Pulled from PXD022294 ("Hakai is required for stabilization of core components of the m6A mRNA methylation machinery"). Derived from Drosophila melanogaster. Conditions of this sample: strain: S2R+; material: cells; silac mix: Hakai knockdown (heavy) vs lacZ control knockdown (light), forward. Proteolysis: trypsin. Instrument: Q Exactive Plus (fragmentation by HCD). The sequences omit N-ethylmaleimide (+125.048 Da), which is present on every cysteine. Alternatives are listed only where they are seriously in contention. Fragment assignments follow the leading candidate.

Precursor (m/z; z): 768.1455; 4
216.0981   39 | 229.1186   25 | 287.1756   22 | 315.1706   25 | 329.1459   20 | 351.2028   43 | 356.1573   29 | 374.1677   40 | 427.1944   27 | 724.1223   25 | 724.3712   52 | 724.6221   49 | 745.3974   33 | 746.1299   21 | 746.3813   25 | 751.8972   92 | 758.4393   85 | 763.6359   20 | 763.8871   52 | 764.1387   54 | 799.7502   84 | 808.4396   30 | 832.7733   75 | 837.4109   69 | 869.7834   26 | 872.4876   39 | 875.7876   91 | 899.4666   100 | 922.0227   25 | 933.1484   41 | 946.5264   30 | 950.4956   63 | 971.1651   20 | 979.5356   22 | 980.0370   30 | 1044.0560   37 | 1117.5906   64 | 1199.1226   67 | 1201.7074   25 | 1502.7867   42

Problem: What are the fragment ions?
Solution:
- y3+ +GFK, 351.2028
- y8+, 837.4109
- y9+ +L, 950.4956
- y14+, 1502.7867
- y14++, 751.8972
- y15++ +I, 808.4396
- y16++ +K, 872.4876
- y17++ +V, 922.0227
- y18++ +D, 979.5356
- y19++ +E, 1044.0560
- y20++ +F, 1117.5906
- y20+++, 745.3974
- y21++ +Y, 1199.1226
- y21+++, 799.7502
- y22+++ +V, 832.7733
- y23+++ +E, 875.7876
- y24+++ +A, 899.4666
- y25+++ +T, 933.1484
- y26+++ +N, 971.1651
- b4+, 374.1677
- b4-H2O+, 356.1573
- b5-H2O+, 427.1944
- prec-H2O++++, 763.6359
- prec-NH3++++, 763.8871
- internal-NT, 216.0981
- internal-EV, 229.1186
- prec-NH3++++ isotope, 764.1387
- y18++ isotope, 980.0370

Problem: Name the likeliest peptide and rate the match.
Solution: ASNTAEVYFEDVKIPIENVLGKEGDGFK
ID confidence: very high, 99%